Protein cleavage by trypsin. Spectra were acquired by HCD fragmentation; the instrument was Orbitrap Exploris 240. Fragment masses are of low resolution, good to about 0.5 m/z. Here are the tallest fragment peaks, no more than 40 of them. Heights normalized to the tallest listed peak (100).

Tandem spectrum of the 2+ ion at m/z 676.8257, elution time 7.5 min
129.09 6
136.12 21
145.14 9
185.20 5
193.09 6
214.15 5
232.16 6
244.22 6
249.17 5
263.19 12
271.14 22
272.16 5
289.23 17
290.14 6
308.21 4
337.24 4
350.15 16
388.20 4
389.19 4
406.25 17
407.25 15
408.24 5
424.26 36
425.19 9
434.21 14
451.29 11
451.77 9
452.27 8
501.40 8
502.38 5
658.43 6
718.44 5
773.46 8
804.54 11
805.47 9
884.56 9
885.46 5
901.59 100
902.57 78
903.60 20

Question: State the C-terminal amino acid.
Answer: Residue: lysine (K).

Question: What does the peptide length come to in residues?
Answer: 13 residues long.

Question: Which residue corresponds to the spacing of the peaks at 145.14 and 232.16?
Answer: Taking the difference yields 87.02, in agreement with serine (S), residue mass 87.03.

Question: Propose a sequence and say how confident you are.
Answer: SGSGYPSSETRPK
Certainty: confident, 99%

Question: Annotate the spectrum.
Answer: 244.22 (y2); 501.40 (y4); 804.54 (y7); 901.59 (y8); 451.29 (y8^2+); 145.14 (b2); 232.16 (b3); 289.23 (b4); 452.27 (b5); 129.09 (y1-H2O); 884.56 (y8-NH3); 214.15 (b3-H2O); 271.14 (b4-H2O); 434.21 (b5-H2O); 424.26 (a5); 136.12 (imm(Y)); 885.46 (y8-NH3 isotope)

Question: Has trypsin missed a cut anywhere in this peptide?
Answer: It has none.

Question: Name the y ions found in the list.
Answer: y2, y4, y7 and y8.

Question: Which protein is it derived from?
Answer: Collagen alpha-1(IV) chain isoform X1 (LOC725926, A0A7M7G9D4), residues 147 to 159.